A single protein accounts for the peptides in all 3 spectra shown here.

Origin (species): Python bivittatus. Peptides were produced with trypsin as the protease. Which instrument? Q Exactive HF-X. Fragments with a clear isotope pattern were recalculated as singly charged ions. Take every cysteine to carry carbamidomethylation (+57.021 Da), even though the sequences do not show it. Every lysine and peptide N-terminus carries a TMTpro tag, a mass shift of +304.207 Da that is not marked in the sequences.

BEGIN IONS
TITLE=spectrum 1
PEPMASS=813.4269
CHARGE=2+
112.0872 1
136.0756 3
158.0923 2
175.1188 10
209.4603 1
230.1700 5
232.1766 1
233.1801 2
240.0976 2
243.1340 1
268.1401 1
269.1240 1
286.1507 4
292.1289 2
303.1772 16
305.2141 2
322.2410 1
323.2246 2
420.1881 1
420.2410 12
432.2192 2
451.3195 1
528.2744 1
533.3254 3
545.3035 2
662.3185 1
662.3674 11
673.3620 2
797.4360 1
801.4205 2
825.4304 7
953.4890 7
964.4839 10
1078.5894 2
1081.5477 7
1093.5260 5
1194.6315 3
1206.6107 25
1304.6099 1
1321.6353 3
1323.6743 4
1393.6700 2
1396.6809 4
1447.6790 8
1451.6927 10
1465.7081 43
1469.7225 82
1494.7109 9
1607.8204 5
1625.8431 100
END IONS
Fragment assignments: 112.0872: immonium R-NH3, 136.0756: immonium Y, 158.0923: y1-NH3, 175.1188: y1, 286.1507: y2-NH3, 303.1772: y2, 305.2141: cleaved tag, 420.1881: int. YQQ, 420.2410: b1, 432.2192: y3, 528.2744: y4-NH3, 533.3254: b2, 545.3035: y4, 662.3674: b3, 673.3620: y5, 797.4360: a4, 801.4205: y6, 825.4304: b4, 953.4890: b5, 964.4839: y7, 1081.5477: b6, 1093.5260: y8, 1194.6315: b7, 1206.6107: y9, 1323.6743: b8, 1625.8431: prec
Best hit: DIEYQQLEQR, 0.99

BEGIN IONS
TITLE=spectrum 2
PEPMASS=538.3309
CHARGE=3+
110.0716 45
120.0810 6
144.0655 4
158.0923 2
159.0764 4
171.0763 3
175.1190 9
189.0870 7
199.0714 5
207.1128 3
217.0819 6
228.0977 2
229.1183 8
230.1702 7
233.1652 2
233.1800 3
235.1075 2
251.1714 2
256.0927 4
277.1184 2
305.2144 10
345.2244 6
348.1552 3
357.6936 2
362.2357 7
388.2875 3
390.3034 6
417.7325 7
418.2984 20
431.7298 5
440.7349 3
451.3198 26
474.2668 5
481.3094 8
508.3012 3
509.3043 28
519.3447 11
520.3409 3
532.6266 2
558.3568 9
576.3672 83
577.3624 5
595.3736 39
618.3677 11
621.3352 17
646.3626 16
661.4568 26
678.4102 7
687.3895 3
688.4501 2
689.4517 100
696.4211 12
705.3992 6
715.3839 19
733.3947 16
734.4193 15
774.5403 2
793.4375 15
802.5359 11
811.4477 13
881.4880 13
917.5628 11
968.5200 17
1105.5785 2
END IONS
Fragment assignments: 159.0764: int. TG, 189.0870: int. DT-CO, 199.0714: int. DT-H2O, 217.0819: int. DT, 229.1183: int. ID, 305.2144: cleaved tag, 390.3034: a1, 418.2984: b1, 451.3198: y1, 519.3447: b2, 520.3409: y2-H2O, 558.3568: b3-H2O, 576.3672: b3, 577.3624: y3-H2O, 595.3736: y3, 661.4568: a4, 678.4102: y4-H2O, 689.4517: b4, 696.4211: y4, 774.5403: a5, 793.4375: y5-H2O, 802.5359: b5, 811.4477: y5, 917.5628: b6
Best hit: ITGLIDTGSK, 0.99

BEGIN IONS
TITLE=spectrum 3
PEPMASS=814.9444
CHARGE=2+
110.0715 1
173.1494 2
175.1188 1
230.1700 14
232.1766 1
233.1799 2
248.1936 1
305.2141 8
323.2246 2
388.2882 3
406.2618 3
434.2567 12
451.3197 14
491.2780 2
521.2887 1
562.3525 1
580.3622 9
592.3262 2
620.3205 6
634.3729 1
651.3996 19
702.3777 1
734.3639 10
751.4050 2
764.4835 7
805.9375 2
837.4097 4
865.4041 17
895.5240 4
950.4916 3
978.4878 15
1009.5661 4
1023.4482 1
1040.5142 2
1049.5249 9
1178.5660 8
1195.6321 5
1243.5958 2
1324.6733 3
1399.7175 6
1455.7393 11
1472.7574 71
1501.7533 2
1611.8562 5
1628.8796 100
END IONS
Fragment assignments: 305.2141: cleaved tag, 406.2618: a1, 434.2567: b1, 451.3197: y1, 491.2780: b2, 562.3525: y2-H2O, 580.3622: y2, 592.3262: a3, 620.3205: b3, 634.3729: y3-NH3, 651.3996: y3, 734.3639: b4, 764.4835: y4, 805.9375: prec-H2O^2, 837.4097: a5, 865.4041: b5, 895.5240: y5, 950.4916: a6, 978.4878: b6, 1009.5661: y6, 1049.5249: b7, 1178.5660: b8, 1195.6321: y8, 1628.8796: prec
Best hit: EGENMIAEK, 0.99

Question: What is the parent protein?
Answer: Spectrin beta chain, erythrocytic-like (LOC103067093, A0A9F2WA83).